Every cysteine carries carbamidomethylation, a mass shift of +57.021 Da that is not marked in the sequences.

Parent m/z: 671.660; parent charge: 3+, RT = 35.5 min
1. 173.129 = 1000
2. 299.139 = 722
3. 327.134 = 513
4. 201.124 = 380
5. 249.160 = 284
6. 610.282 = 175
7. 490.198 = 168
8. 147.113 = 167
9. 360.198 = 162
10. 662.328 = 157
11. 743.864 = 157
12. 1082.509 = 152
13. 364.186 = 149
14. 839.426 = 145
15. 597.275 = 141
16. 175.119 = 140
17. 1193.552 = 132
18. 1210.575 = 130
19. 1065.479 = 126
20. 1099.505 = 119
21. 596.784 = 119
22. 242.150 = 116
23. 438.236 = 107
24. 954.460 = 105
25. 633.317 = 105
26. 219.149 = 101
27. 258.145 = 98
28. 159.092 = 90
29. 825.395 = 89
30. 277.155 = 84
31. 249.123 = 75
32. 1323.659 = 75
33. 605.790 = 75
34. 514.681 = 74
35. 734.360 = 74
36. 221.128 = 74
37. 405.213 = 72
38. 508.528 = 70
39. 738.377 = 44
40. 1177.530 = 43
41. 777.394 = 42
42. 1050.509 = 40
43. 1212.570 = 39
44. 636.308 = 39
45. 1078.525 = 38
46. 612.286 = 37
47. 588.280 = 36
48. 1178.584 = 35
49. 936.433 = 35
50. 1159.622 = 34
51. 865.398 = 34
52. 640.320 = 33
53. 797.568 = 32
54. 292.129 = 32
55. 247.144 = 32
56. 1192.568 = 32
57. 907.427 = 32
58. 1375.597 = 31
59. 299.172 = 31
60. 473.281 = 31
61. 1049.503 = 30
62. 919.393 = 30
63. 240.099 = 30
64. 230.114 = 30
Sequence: SLYYYIQQDTKGDYQK
Match confidence: 0.99
Other candidates: -
Modifications: none
Molecular formula: C92H133N21O30
Intensity explained: 76%
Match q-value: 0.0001
Protein: Annexin A2 (Anxa2, P07356)
Taxon: Mus musculus
Precursor neutral mass: 2011.958 Da
Stretches of unproven order: S1-L2, G12-D13, Y14-Q15
What each peak is: 147.113: y1, 173.129: a2, 201.124: b2, 242.150: internal IQ, 249.160: internal LY-28, 258.145: y2-17, 277.155: internal LY, 292.129: internal YQ, 299.139: internal YY-28, 327.134: internal YY, 364.186: b3, 405.213: internal YIQ, 438.236: y3, 490.198: internal YYY, 596.784: y10-18^2, 597.275: y10-17^2, 605.790: y10^2, 610.282: y5, 662.328: y11^2, 738.377: y6, 743.864: y12^2, 825.395: y13^2, 839.426: y7, 936.433: y8-18, 954.460: y8, 1065.479: y9-17, 1082.509: y9, 1192.568: y10-18, 1193.552: y10-17, 1210.575: y10, 1323.659: y11

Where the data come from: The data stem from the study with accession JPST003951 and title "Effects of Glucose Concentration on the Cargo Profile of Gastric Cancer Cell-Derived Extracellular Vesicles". The sample originates from Mus musculus. Recorded for this sample: strain: GAN-KP gastric cancer cells; material: extracellular vesicles from conditioned medium. The digesting enzyme was trypsin. For these measurements the instrument was Q Exactive.